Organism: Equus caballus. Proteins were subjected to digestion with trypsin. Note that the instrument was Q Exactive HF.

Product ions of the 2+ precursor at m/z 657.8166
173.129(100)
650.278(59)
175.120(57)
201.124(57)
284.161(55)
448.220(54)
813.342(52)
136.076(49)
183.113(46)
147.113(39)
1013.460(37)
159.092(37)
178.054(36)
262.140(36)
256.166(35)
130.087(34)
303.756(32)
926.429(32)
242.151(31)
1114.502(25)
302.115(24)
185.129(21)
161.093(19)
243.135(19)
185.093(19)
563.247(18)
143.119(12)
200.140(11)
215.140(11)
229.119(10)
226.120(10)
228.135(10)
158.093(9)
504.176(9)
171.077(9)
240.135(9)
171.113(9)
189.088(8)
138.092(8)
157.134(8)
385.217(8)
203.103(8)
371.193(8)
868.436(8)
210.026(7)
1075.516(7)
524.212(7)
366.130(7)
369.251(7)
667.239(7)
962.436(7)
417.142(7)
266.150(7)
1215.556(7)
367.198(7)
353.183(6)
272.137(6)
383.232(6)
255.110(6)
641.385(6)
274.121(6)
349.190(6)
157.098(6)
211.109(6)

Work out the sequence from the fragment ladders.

With m/z 657.8166 and charge 2+, the precursor has a neutral mass of 1313.619 Da.

For the y series, read from the C-terminus and start from water plus a proton (19.018):
y1 147.113: +128.095 = K
y2 262.140: +115.027 = D
y3 448.220: +186.080 = W
y4 563.247: +115.027 = D
y5 650.278: +87.031 = S
y6 813.342: +163.064 = Y
y7 926.429: +113.087 = L/I
y8 1013.460: +87.031 = S
y9 1114.502: +101.042 = T
y10 1215.556: +101.054 = T
Step from the final y ion to the whole peptide (MH+): 99.07 = V

The peptide VTTSLYSDWDK is the match, with a theoretical mass of 1313.614 Da. These steps cannot tell L from I.

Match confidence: 0.99
Fragment matches:
147.113 y1
262.140 y2
448.220 y3
563.247 y4
650.278 y5
813.342 y6
926.429 y7
1013.460 y8
1114.502 y9
1215.556 y10
201.124 b2
130.087 y1-17
183.113 b2-18
284.161 b3-18
371.193 b4-18
173.129 a2
161.093 int. TS-28
171.077 int. TS-18
185.093 int. TT-18
189.088 int. TS
203.103 int. TT
274.121 int. DW-28
302.115 int. DW
366.130 int. YSD
417.142 int. DWD
504.176 int. SDWD
136.076 imm Y
159.092 imm W